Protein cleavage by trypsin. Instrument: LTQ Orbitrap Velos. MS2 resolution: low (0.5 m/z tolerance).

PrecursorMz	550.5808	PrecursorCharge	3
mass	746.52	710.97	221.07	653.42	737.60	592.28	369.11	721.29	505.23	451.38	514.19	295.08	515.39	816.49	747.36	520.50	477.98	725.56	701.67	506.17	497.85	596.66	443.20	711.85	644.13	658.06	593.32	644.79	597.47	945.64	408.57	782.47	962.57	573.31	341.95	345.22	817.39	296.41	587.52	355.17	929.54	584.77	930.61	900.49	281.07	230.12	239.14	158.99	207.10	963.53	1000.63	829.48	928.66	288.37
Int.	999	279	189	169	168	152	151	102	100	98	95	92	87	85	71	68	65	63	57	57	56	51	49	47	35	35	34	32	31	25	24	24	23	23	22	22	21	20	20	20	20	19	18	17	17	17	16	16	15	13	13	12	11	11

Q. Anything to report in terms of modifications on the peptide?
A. Modifications to report: none.

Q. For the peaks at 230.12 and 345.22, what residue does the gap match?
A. Gap: 115.10 | Match: aspartate (D) | Residue mass: 115.03

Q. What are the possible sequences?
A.
#1 SAADLDKDLESYHAD: 0.99

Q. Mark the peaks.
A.
230.12 → b3
345.22 → b4
505.23 → y4
592.28 → y5
593.32 → y5 iso1
596.66 → y10(2+)
653.42 → y11(2+)
710.97 → y12(2+)
721.29 → y6
737.60 → y13-18(2+)
746.52 → y13(2+)
816.49 → b8
817.39 → b8 iso1
929.54 → b9